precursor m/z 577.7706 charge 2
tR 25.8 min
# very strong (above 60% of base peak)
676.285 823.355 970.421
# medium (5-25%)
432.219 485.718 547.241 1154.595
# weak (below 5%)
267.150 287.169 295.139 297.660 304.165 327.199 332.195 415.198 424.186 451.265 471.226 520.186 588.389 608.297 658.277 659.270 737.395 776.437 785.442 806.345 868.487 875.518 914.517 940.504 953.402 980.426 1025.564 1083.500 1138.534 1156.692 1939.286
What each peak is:
304.165: y2
432.219: y3
547.241: y4
676.285: y5
823.355: y6
970.421: y7
485.718: y7++
1083.500: y8
332.195: b3
608.297: b5
980.426: b8
415.198: y3-NH3
658.277: y5-H2O
659.270: y5-NH3
806.345: y6-NH3
953.402: y7-NH3
424.186: int. FFE
Leading candidate: AIFFEDQER
Conf.: 0.99
Competing matches: none
Elemental formula: C52H75N13O17; Calculated monoisotopic mass: 1153.5404 Da; Source protein: Uncharacterized protein (PDIGIT_LOCUS13610, A0A9W4URC3); Position in protein: 148-156

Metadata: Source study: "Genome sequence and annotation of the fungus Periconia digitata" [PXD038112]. The biological material was derived from Periconia digitata. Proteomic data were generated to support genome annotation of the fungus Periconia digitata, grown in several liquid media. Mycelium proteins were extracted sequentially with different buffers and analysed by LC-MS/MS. Experimental condition: strain: Y3 (CNCM I-4278); material: mycelium. Digestion of the proteins employed trypsin. Instrument = timsTOF Pro.